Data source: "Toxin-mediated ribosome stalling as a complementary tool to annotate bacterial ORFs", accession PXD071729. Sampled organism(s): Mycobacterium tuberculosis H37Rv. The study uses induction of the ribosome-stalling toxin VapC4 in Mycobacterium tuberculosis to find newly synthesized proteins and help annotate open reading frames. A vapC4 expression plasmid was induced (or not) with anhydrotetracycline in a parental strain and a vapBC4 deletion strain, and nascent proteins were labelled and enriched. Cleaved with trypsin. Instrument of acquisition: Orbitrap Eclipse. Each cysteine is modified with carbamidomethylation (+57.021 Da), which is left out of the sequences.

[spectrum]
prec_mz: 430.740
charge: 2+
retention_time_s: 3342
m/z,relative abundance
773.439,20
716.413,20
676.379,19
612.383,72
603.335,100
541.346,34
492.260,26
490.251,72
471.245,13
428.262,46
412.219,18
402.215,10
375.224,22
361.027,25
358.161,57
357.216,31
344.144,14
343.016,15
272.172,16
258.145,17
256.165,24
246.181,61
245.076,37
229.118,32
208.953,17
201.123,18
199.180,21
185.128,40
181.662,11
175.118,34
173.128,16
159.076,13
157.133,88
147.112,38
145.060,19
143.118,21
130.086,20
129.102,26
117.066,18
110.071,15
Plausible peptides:
#1 SGLIDEVK | firm, 99%
Modified residues: none | Chemical formula: C37H65N9O14 | Calculated monoisotopic mass: 859.4651 Da | Protein match: Oligoribonuclease (orn, P9WIU1) | Residues: 66-73 | Residues whose order the peaks leave open: none
Peak annotations: 603.335 [y5] | 490.251 [y4] | 246.181 [y2] | 358.161 [int. IDE] | 147.112 [y1] | 357.216 [y3-H2O] | 129.102 [y1-H2O] | 375.224 [y3] | 716.413 [y6] | 773.439 [y7] | 130.086 [y1-NH3] | 145.060 [b2] | 117.066 [a2] | 258.145 [b3] | 344.144 [int. DEV] | 471.245 [int. LIDE]